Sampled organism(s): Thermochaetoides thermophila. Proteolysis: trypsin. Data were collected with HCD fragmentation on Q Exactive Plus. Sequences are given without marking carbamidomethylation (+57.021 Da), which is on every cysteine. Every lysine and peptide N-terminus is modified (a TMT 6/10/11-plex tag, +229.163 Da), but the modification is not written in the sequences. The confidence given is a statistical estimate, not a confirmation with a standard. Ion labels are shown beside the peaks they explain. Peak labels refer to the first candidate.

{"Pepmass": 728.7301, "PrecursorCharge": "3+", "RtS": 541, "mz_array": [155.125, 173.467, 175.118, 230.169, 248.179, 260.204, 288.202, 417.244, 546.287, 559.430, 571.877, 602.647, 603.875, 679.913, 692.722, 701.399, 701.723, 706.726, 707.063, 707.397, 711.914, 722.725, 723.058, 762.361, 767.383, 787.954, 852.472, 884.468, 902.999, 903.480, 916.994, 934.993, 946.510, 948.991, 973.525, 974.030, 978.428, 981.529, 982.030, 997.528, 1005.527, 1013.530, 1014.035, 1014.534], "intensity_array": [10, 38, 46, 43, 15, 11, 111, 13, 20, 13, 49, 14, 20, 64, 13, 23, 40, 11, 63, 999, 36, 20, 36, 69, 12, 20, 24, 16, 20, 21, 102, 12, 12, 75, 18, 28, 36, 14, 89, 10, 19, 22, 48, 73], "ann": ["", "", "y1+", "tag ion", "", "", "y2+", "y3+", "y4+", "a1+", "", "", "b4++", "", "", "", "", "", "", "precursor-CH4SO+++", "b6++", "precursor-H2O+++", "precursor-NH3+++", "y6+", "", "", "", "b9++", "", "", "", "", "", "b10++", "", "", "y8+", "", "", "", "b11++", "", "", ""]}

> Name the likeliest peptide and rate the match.
KM(ox)KDTDSEEEIR (very high, 99%)

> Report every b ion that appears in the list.
b4, b6, b9, b10 and b11.